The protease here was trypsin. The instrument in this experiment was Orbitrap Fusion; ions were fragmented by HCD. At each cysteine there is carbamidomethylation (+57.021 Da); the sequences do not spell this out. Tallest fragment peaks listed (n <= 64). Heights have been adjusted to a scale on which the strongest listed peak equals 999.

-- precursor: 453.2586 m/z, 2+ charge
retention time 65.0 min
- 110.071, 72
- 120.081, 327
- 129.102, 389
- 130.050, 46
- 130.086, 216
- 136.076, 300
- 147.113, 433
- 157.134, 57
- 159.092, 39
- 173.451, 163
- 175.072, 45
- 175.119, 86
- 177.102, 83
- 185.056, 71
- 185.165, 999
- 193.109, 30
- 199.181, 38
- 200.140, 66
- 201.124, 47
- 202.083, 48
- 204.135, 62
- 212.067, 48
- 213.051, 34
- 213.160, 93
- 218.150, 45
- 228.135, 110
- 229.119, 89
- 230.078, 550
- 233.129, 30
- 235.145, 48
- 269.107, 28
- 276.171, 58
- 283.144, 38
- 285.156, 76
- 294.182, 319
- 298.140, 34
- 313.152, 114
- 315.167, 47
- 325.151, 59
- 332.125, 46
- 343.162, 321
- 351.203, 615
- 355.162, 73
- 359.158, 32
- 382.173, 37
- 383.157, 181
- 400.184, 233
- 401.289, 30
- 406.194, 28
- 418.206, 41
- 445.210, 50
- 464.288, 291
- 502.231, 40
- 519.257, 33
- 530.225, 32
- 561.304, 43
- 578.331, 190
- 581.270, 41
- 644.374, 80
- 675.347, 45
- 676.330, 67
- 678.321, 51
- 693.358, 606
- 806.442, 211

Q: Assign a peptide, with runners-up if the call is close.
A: VIDNLGFK
Certainty: 0.99
Also possible: nothing close

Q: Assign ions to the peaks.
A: 120.081 is F immonium, 129.102 is y1-H2O, 130.086 is y1-NH3, 147.113 is y1, 185.165 is a2, 200.140 is NL-CO internal, 201.124 is ID-CO internal, 202.083 is DN-CO internal, 213.160 is b2, 228.135 is NL internal, 229.119 is ID internal, 230.078 is DN internal, 276.171 is y2-H2O, 285.156 is NLG internal, 294.182 is y2, 343.162 is IDN internal, 351.203 is y3, 400.184 is DNLG internal, 464.288 is y4, 561.304 is y5-NH3, 578.331 is y5, 675.347 is y6-H2O, 676.330 is y6-NH3, 693.358 is y6, 806.442 is y7

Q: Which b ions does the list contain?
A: b2.

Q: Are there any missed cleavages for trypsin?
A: No missed cleavages.